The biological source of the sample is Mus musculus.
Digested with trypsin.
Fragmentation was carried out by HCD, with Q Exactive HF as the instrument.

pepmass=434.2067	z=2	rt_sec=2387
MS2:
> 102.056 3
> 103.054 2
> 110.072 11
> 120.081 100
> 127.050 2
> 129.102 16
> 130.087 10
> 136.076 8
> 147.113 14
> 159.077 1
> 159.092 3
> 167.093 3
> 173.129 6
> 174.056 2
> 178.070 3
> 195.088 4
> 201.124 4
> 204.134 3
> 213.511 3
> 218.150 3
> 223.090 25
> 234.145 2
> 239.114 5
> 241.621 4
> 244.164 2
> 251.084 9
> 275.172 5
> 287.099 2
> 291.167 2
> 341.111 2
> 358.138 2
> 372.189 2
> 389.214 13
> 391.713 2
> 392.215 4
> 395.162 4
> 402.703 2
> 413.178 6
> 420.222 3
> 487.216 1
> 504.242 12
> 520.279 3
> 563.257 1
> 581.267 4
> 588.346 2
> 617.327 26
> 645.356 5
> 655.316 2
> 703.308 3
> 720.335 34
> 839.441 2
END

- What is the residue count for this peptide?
  Number of residues: 8.

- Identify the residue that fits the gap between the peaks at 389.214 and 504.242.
  Observed difference: 115.028. Matching residue: aspartate (D). Residue mass: 115.027.

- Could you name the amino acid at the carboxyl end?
  Residue: lysine (K).

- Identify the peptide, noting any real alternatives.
  FCLDNGAK
Match confidence: 99%

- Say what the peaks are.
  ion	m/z
F immonium	120.081
y7+	720.335
y6+	617.327
a2+	223.090
y1-H2O+	129.102
y1+	147.113
y4+	389.214
y5+	504.242
y1-NH3+	130.087
b2+	251.084
y3+	275.172
y2-NH3+	201.124
y2+	218.150
y7-NH3+	703.308
y4-NH3+	372.189
DNGA internal	358.138
DNG internal	287.099
y5-NH3+	487.216

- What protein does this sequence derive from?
  Phosphoglycerate kinase 1 (Pgk1, P09411), residues 49 to 56.

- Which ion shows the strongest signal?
  The ion F immonium gives the peak at m/z 120.081; it corresponds to the immonium ion of phenylalanine.

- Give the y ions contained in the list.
  y1, y2, y3, y4, y5, y6 and y7.